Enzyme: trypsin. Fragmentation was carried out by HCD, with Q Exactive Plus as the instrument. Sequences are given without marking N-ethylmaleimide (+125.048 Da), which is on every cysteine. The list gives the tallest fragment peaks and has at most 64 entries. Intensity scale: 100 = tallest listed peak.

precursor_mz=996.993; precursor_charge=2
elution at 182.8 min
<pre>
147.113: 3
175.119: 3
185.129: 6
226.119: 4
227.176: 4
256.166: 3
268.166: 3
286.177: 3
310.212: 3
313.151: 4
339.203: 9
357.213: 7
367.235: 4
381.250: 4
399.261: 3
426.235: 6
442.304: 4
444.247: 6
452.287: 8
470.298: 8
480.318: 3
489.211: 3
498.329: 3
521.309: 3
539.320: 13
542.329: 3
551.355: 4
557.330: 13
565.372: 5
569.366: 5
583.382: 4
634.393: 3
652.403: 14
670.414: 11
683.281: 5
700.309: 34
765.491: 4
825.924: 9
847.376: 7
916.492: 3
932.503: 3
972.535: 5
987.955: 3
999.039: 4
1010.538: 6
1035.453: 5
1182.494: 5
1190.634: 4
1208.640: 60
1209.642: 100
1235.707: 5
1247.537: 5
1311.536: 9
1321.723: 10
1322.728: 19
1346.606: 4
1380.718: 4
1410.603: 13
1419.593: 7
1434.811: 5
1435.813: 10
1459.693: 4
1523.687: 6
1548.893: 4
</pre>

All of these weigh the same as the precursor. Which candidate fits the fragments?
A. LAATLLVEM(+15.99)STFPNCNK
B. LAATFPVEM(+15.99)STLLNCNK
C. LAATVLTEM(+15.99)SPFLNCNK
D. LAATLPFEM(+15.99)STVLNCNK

Answer: A
For the b and y ions, the match counts are 14 for A, 5 for B, 7 for C and 7 for D.

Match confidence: firm, 99%
Fragment matches: 147.113 y1, 489.211 y3, 700.309 y5, 847.376 y6, 1035.453 y8, 1182.494 y9, 1311.536 y10, 1410.603 y11, 1523.687 y12, 185.129 b2, 256.166 b3, 357.213 b4, 470.298 b5, 583.382 b6, 683.281 y5-NH3, 1247.537 y10-CH4SO, 1346.606 y11-CH4SO, 1459.693 y12-CH4SO, 339.203 b4-H2O, 452.287 b5-H2O, 565.372 b6-H2O, 442.304 a5, 268.166 int(ATL-H2O), 286.177 int(ATL), 399.261 int(ATLL)
Further peaks fit a co-eluting peptide: TASALLLLPTPNPVQTQAR, 2+, precursor 996.07. Ions: 175.119 y1, 444.247 b5, 557.330 b6, 670.414 b7, 1010.538 y9, 1208.640 y11, 1321.723 y12, 1434.811 y13